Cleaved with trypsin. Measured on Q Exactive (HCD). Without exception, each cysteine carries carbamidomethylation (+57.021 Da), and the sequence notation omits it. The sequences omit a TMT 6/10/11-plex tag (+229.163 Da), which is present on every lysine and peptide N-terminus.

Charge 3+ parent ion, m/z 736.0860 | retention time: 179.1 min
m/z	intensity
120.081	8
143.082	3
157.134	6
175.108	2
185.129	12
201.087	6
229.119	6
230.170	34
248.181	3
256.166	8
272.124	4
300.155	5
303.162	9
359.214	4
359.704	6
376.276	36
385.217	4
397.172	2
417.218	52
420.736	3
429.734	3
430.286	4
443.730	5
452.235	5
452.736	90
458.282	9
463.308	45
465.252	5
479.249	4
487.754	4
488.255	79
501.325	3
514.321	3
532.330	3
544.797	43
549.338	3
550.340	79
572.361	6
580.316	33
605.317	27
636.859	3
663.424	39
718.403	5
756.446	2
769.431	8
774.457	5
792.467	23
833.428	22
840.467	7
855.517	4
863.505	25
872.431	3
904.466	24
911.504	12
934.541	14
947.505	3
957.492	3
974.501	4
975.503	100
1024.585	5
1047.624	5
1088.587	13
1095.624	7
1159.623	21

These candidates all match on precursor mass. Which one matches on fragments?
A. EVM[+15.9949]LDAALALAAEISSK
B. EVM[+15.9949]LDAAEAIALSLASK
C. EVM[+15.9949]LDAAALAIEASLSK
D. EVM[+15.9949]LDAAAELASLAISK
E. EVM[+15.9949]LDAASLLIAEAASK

Selected: A, EVM[+15.9949]LDAALALAAEISSK.

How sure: very high
Peak assignments: 376.276: y1 +K, 463.308: y2 +S, 550.340: y3 +S, 663.424: y4 +I, 792.467: y5 +E, 863.505: y6 +A, 934.541: y7 +A, 1047.624: y8 +L, 359.214: b1 +E, 458.282: b2 +V, 605.317: b3 +M[+15.9949], 718.403: b4 +L, 833.428: b5 +D, 904.466: b6 +A, 975.503: b7 +A, 1088.587: b8 +L, 1159.623: b9 +A, 532.330: y3-H2O, 774.457: y5-H2O, 769.431: b5-CH4SO, 840.467: b6-CH4SO, 911.504: b7-CH4SO, 957.492: b7-H2O, 1024.585: b8-CH4SO, 1095.624: b9-CH4SO, 430.286: a2, 947.505: a7, 143.082: internal AA, 157.134: internal AL-CO, 185.129: internal AL, 201.087: internal AE, 229.119: internal LD, 256.166: internal AAL, 272.124: internal AAE, 300.155: internal LDA, 230.170: cleaved tag